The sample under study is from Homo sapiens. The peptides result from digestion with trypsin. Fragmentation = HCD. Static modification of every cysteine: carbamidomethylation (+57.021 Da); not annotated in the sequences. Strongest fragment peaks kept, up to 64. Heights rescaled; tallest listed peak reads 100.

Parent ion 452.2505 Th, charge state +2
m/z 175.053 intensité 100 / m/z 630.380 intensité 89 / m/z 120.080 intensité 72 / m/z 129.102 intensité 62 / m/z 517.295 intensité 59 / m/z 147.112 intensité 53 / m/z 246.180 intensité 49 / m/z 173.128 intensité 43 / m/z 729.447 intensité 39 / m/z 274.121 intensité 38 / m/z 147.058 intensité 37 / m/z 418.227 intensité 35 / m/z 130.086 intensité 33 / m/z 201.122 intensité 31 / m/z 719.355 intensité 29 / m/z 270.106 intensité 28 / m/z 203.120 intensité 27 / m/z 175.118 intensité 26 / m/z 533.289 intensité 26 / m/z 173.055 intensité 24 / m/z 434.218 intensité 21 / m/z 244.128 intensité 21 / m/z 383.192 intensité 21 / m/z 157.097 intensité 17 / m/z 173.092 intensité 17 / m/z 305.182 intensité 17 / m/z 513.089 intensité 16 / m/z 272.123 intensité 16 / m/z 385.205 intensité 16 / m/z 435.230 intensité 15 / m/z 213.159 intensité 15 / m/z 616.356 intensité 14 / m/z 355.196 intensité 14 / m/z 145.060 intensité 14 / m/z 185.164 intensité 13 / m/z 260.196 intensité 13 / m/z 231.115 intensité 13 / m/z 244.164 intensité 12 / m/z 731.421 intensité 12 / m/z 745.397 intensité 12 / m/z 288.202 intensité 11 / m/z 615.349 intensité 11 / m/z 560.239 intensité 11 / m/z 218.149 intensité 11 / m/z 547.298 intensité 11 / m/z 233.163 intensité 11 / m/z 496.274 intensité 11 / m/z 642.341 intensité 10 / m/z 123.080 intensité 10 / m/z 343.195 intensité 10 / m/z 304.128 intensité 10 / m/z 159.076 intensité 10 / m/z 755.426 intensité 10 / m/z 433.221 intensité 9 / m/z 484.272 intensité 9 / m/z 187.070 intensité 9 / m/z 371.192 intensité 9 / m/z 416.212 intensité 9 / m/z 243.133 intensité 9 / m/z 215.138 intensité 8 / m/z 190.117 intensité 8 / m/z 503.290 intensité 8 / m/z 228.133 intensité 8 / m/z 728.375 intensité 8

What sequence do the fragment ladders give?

At charge 2+, a precursor m/z of 452.2505 gives a neutral mass of 902.486 Da.

The y ladder begins at 19.018 (water plus a proton) and is read from the C-terminus:
y1 147.112: +128.094 = K
y2 246.180: +99.068 = V
y4 418.227: +172.047 = perhaps D + G (order unknown)
y5 517.295: +99.068 = V
y6 630.380: +113.085 = L/I
y7 729.447: +99.067 = V
Intact peptide (MH+) less the final y ion: 174.05 = perhaps S + S

b-ion series, N-terminus onward, starting at 1.007 (a proton):
b? 175.053: +174.046 = perhaps S + S
b? 274.121: +99.068 = V

Reading, N- to C-terminus: <174.046>VLV<172.047>VK (unresolved stretches are given as masses). Each L may be isoleucine.

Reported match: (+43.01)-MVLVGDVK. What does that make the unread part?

- (+43.01)-M: calculated 174.046, observed 174.046
- GD: calculated 172.048, observed 172.047
Total: 902.490 Da calculated, 902.486 Da from the precursor.

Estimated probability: 99%
Annotation:
ion	m/z
y1-H2O	129.10
y1-NH3	130.09
a1	147.06
y1	147.11
b1	175.05
y2	246.18
VGD internal	272.12
b2	274.12
y3-H2O	343.20
VGDV internal	371.19
LVGD internal	385.21
y4	418.23
y5	517.30
y6	630.38
y7	729.45